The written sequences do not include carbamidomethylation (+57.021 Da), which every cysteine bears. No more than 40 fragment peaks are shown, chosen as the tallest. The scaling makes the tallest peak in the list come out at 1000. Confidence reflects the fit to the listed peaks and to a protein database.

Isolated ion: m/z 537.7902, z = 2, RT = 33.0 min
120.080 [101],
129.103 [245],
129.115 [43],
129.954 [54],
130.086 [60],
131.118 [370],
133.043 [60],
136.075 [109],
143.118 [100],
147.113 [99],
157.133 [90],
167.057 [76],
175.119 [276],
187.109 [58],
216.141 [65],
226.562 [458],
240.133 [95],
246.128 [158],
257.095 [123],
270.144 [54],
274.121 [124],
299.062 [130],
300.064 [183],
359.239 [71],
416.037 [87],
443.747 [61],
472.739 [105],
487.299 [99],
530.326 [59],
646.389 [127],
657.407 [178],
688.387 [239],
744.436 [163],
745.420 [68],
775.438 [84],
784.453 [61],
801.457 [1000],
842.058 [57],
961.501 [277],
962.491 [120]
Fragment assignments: 175.12 y1 +R; 359.24 y3 +AI; 487.30 y4 +Q; 657.41 y6 +GL; 744.44 y7 +S; 801.46 y8 +G; 274.12 b2 +LC; 472.74 y9-NH3^2; 246.13 a2; 129.12 imm R; 133.04 imm C(cam)
Likeliest peptide: LCGSGLQAIR, probability 0.99
Elemental formula: C44H79N15O14S; Calculated mass: 1073.5652 Da; Precursor error: +0.6 ppm; Matched intensity: 38%; Observed mass: 1073.566 Da; Residues whose order the peaks leave open: L1-C2, G5-L6, A8-I9

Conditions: The sample under study is from Fomitopsis pinicola. Digestion protease: trypsin. Acquisition instrument: Orbitrap Exploris 480.